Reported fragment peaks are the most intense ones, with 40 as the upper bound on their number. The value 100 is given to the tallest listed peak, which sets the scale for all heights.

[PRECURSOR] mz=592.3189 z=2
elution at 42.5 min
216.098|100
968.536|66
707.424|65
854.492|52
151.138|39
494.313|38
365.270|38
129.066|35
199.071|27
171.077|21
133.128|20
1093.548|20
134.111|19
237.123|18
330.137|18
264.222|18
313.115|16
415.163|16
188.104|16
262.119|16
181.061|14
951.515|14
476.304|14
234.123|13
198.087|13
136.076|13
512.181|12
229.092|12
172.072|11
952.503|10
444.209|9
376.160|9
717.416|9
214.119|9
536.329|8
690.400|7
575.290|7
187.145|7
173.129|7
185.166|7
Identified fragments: [(151.138, "y1 +K[+4.0251]"), (264.222, "y2 +L"), (365.270, "y3 +T"), (494.313, "y4 +E"), (707.424, "y6 +NV"), (854.492, "y7 +F"), (968.536, "y8 +N"), (216.098, "b2 +TN"), (133.128, "y1-H2O"), (134.111, "y1-NH3"), (476.304, "y4-H2O"), (690.400, "y6-NH3"), (951.515, "y8-NH3"), (198.087, "b2-H2O"), (199.071, "b2-NH3"), (313.115, "b3-NH3"), (188.104, "a2"), (214.119, "int. NV"), (229.092, "int. NN"), (234.123, "int. NF-CO"), (262.119, "int. NF"), (376.160, "int. NNF"), (444.209, "int. NVET")]
ID: TNNFNVETLK[+4.0251], very strong
Formula: C51H78[2H]4N14O18 | Theoretical neutral mass: 1182.6183 Da | Error: +4.2 ppm | Share of listed intensity explained: 73% | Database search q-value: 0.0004 | Measured neutral mass: 1182.623 Da | Order not fixed by the main ion series: T1-N2, N5-V6

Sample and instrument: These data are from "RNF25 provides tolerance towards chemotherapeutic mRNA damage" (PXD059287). Species of origin: Homo sapiens. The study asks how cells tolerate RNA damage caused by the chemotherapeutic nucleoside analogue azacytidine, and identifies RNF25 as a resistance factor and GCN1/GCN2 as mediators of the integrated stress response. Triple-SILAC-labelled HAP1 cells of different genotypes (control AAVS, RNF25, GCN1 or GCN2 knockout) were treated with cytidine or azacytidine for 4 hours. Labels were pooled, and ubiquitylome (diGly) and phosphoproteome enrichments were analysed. Recorded for this sample: strain: HAP1; material: cells; dose: 5 µM; time: 4 hours; extract: diGly (ubiquitin remnant) peptide enrichment. Proteolysis was carried out with trypsin. Instrument used: Q Exactive Plus. Fragmentation used: HCD.